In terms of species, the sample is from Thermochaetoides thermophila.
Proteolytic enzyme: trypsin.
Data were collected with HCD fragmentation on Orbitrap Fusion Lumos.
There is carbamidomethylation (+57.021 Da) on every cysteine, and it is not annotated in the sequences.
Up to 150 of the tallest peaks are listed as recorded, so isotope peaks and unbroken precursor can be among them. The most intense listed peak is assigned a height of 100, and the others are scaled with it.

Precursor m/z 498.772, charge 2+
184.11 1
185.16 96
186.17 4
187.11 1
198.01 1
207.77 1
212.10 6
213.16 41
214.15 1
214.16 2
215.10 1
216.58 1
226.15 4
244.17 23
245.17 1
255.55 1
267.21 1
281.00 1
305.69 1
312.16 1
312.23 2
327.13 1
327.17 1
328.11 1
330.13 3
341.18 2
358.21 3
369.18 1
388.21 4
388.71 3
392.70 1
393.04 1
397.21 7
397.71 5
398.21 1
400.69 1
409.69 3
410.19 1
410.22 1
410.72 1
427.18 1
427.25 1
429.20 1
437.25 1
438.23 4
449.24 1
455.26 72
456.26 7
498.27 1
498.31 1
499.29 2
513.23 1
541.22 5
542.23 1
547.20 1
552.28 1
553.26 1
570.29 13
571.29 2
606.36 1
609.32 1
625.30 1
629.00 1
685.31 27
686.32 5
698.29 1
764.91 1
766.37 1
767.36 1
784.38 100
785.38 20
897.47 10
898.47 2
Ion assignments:
y(2): 244.17
y(3): 358.21
y(4): 455.26
y(5): 570.29
y(6): 685.31
y(7): 784.38
y(7)(2+): 392.70
y(8): 897.47
y(8)(2+): 449.24
b(2): 213.16
b(3): 312.23
b(4): 427.25
y(2)-H2O: 226.15
y(3)-NH3: 341.18
y(4)-H2O: 437.25
y(4)-NH3: 438.23
y(5)-H2O: 552.28
y(5)-NH3: 553.26
y(7)-H2O: 766.37
y(7)-NH3: 767.36
a(2): 185.16
internal PN-CO: 184.11
internal VD-CO: 187.11
internal PN: 212.10
internal VD: 215.10
internal DPN: 327.13
internal DDP: 328.11
internal VDD: 330.13
internal VDDP: 427.18
a(2) iso1: 186.17
b(2) iso1: 214.16
y(2) iso1: 245.17
y(4) iso1: 456.26
y(5) iso1: 571.29
y(6) iso1: 686.32
y(7) iso1: 785.38
y(8) iso1: 898.47
Rank 1: VIVDDPNPK
Assignment confidence: 99%
Explained intensity: 91%
Cleavages seen: 7 of 8
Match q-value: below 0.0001
Source protein: Prohibitin-like protein (CTHT_0006590, G0RYG3)
Species: Chaetomium thermophilum
Precursor neutral mass: 995.529 Da
Order taken from the database: P8-K9